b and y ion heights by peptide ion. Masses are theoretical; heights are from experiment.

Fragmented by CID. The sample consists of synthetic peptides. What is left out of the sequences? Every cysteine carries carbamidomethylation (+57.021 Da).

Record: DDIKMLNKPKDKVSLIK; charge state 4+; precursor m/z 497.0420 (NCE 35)
147.113	3	y1
187.144	2	y3++
231.061	9	b2
260.197	4	y2
280.194	5	y5++
343.222	4	y9+++
344.145	7	b3
358.686	2	b6++
373.281	5	y3
385.920	2	y10+++
395.222	2	b10+++
401.755	3	y7++
415.707	1	b7++
423.934	4	y11+++
433.564	4	b11+++
460.313	42	y4
461.629	16	y12+++
465.803	4	y8++
472.240	6	b4
476.262	17	b12+++
479.755	12	b8++
505.309	17	y13+++
509.285	18	b13+++
514.329	46	y9++
528.281	6	b9++
538.296	7	b14+++
548.008	54	y14+++
559.381	17	y5
575.990	17	b15+++
578.377	8	y10++
585.702	100	y15+++
592.329	8	b10++
603.281	9	b5
613.685	48	b16+++
624.045	12	y16+++
635.398	16	y11++
649.842	5	b11++
687.476	5	y6
691.940	11	y12++
713.890	15	b12++
716.365	5	b6
757.460	23	y13++
763.424	4	b13++
802.503	4	y7
806.940	2	b14++
821.508	3	y14++
830.408	3	b7
863.482	4	b15++
958.503	1	b8
1027.651	1	y9

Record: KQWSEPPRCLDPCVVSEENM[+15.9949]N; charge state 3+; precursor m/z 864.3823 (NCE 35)
280.096	1	y2
394.139	2	y3
505.264	2	b8++
523.182	2	y4
641.822	15	b10++
652.224	2	y5
659.315	8	b5
699.335	55	b11++
739.256	30	y6
756.367	2	b6
827.877	8	b13++
838.325	19	y7
869.863	1	y14++
877.411	30	b14++
918.390	3	y15++
926.945	100	b15++
937.393	2	y8
966.916	19	y16++
970.461	11	b16++
1034.983	17	b17++
1074.953	2	y18++
1099.504	17	b18++
1156.525	12	b19++
1167.993	3	y19++
1169.552	1	b9
1194.477	16	y10
1230.043	10	b20++
1232.022	1	y20++
1309.504	4	y11
1397.663	3	b11

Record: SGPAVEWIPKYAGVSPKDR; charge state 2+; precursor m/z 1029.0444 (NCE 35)
412.219	3	b5
515.294	3	y4
541.262	2	b6
602.326	5	y5
609.336	5	y11++
701.394	1	y6
727.341	6	b7
728.385	2	b14++
758.416	7	y7
823.438	6	y14++
829.453	8	y8
840.425	15	b8
872.973	3	y15++
957.018	8	y17++
985.528	2	y18++
992.516	8	y9
1120.611	2	y10
1217.664	100	y11
1228.636	2	b11
1299.673	2	b12
1330.748	16	y12
1455.763	1	b14
1516.827	9	y13
1645.870	8	y14
1882.970	5	b18

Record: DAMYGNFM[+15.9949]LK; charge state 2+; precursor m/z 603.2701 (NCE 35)
187.071	4	b2
260.197	3	y2
318.112	31	b3
334.675	2	y5++
407.232	9	y3
444.718	8	y7++
481.175	26	b4
510.238	76	y8++
538.197	8	b5
545.757	10	y9++
554.301	17	y4
652.240	6	b6
668.344	15	y5
725.365	100	y6
799.308	3	b7
888.428	88	y7
946.343	2	b8
1019.469	7	y8
1059.427	7	b9

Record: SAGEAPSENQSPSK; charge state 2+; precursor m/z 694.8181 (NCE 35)
216.098	1	b3
331.198	10	y3
345.140	7	b4
416.178	20	b5
418.230	9	y4
487.233	21	y9++
513.230	2	b6
522.751	17	y10++
546.288	2	y5
587.273	2	y11++
600.262	1	b7
615.784	25	y12++
660.331	9	y6
729.305	4	b8
789.374	3	y7
843.348	1	b9
876.406	5	y8
971.406	6	b10
973.458	100	y9
1044.496	36	y10
1058.438	10	b11
1230.560	2	y12
1242.523	1	b13

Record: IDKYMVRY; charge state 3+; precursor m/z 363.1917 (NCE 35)
182.081	1	y1
229.118	2	b2
338.182	3	y2
357.213	2	b3
430.228	8	y6++
437.251	8	y3
453.747	2	b7++
487.742	100	y7++
568.291	2	y4
731.354	4	y5